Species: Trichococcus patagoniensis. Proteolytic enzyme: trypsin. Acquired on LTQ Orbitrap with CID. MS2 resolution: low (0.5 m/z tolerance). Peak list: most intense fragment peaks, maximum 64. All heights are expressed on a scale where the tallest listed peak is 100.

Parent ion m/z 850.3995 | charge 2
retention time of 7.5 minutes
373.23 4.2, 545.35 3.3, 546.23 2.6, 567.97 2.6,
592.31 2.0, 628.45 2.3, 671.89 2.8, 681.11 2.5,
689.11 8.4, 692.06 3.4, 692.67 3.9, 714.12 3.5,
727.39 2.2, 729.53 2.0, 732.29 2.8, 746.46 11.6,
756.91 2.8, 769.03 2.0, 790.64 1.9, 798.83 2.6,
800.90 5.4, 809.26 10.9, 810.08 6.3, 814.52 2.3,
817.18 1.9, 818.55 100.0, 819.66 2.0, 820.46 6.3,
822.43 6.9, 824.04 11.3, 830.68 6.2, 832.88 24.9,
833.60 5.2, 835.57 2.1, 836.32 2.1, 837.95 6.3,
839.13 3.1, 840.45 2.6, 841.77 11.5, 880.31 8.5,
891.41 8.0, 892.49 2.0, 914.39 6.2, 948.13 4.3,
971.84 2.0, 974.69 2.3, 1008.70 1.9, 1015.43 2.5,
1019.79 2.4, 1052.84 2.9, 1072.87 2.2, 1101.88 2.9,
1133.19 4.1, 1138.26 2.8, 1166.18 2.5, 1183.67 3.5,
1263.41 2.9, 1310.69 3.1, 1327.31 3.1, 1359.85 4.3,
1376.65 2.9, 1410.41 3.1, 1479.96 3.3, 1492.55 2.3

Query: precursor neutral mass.
With 1.00728 as the proton mass, (m/z − 1.00728) × 2 = 1698.784 Da.

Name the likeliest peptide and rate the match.
AHDENNQAKM[+15.9949]GDVVR
Certainty: 0.99
Lower-ranked matches: none close

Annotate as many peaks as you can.
y3 373.23 | y5 545.35 | b6 681.11 | y12(2+) 689.11 | y13(2+) 746.46 | b7 809.26 | b7 iso1 810.08 | y7 820.46 | b8 880.31 | y8 891.41 | y8 iso1 892.49 | y12 1376.65

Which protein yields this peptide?
Small ribosomal subunit protein uS17 (rpsQ, A0A2T5IP95), residues 49 to 63.

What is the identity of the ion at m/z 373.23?
m/z 373.23 is assigned as y3, that is, the last 3 residues (VVR), charge 1+.

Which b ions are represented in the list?
b6, b7 and b8.